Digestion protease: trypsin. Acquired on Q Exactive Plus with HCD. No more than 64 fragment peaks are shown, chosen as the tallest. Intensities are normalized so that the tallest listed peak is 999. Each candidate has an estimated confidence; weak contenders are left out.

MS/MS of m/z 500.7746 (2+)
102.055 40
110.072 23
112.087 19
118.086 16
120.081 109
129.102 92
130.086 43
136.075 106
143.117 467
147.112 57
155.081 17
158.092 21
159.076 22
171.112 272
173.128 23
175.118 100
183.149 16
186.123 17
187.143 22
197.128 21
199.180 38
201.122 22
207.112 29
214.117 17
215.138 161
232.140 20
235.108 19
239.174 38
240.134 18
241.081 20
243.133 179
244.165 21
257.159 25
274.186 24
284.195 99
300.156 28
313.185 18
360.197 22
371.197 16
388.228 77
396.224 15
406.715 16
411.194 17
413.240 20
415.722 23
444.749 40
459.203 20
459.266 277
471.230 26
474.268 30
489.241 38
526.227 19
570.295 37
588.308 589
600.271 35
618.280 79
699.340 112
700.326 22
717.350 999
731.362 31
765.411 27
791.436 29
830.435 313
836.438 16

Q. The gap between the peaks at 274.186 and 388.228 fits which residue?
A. They sit 114.042 apart, and that matches asparagine (N) (residue mass 114.043).

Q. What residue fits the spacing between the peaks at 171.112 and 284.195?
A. Gap 113.083: leucine or isoleucine (L/I), residue mass 113.084.

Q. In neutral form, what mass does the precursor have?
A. Applying (m/z − 1.00728) × 2 yields 999.535 Da.

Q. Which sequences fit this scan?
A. GLIEEANRV (confidence 0.99)

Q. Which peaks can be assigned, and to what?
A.
y1+	118.086
y2+	274.186
y3+	388.228
y4+	459.266
y5+	588.308
y6+	717.350
y7+	830.435
y7++	415.722
b2+	171.112
b3+	284.195
b4+	413.240
y2-NH3+	257.159
y5-H2O+	570.295
y6-H2O+	699.340
y6-NH3+	700.326
y7-H2O++	406.715
a2+	143.117
IE-CO internal	215.138
IE internal	243.133
EANR internal	471.230
immonium E	102.055
immonium R-NH3	112.087

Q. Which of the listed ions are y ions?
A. y1, y2, y3, y4, y5, y6 and y7.

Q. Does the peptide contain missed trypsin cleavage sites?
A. 1 missed, following R8.

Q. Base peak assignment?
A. Peak m/z 717.350 -> y6+: the last 6 residues (EEANRV), charge 1+.

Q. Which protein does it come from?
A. RanBP2-type domain-containing protein (AXG93_4888s1010, A0A176VIQ5), residues 289 to 297.